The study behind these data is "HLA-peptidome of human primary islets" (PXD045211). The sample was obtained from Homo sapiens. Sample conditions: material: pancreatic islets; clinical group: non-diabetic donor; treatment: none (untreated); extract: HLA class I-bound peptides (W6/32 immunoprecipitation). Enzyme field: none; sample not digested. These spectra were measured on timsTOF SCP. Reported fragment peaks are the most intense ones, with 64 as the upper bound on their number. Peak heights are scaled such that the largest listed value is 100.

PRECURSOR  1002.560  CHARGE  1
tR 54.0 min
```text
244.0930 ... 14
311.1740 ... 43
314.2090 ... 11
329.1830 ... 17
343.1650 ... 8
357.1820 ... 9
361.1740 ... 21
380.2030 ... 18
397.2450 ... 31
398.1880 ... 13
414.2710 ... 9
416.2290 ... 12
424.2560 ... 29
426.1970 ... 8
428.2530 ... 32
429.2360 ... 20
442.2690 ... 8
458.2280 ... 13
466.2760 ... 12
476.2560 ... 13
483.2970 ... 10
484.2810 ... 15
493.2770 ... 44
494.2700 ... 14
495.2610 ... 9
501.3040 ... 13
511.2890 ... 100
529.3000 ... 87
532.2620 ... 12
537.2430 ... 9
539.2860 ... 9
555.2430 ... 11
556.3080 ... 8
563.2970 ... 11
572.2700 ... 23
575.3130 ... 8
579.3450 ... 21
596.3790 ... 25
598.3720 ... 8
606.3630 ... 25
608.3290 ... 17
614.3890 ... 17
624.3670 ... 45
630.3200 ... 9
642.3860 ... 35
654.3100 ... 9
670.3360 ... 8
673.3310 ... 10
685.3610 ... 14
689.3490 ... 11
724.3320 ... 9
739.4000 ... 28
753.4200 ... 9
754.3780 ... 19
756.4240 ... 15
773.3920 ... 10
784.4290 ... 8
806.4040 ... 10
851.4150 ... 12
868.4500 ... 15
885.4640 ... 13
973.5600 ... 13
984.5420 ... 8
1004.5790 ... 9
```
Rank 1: SILNTINEV
Reliability: confident
Next best: nothing close
PTMs: none
Formula: C43H75N11O16
Calculated mass: 1001.5393 Da
Explained intensity: 44%
Order taken from the database: S1-L3
Peak annotations:
361.1740  y3
689.3490  y6
314.2090  b3
428.2530  b4
529.3000  b5
642.3860  b6
756.4240  b7
885.4640  b8
343.1650  y3-H2O
784.4290  y7-H2O
511.2890  b5-H2O
739.4000  b7-NH3
868.4500  b8-NH3
501.3040  a5
614.3890  a6
984.5420  precursor-H2O
311.1740  int LNT-H2O
329.1830  int LNT
357.1820  int INE
442.2690  int ILNT
458.2280  int TINE